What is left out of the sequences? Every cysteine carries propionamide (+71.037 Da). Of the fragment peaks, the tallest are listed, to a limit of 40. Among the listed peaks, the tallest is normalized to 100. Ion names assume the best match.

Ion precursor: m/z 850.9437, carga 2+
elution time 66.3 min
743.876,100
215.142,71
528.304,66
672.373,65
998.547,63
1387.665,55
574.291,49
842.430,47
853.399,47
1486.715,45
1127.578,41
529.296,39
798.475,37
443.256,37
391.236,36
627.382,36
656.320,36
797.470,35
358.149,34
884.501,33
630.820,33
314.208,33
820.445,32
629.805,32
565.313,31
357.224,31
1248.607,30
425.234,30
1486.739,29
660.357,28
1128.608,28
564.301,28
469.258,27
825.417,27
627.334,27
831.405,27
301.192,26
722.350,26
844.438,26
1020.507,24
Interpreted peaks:
mz,ion
391.236,y3
528.304,y4
797.470,y7
884.501,y8
998.547,y9
1127.578,y10
564.301,y10 2+
629.805,y11 2+
1387.665,y12
1486.739,y13
743.876,y13 2+
215.142,b2
314.208,b3
443.256,b4
574.291,b5
425.234,b4-H2O
842.430,parent-NH3 2+
Suggested sequence: TIVEMENSGLVHMLK, probability 99%
Monoisotopic mass: 1699.8637 Da
Explained intensity: 51%
Backbone bonds with an ion: 9 of 14
Protein: Cullin-3 (CUL3, Q13618)
Observed mass: 1699.873 Da
Order not shown by the fragments: T1-I2, G9-V11, M13-K15

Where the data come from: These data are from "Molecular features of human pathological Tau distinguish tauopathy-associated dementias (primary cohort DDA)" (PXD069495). The biological source of the sample is Homo sapiens. The sample: material: cerebral cortex; clinical group: chronic traumatic encephalopathy; extract: sarkosyl-insoluble fraction. The protease here was trypsin. The spectra were recorded on timsTOF Pro.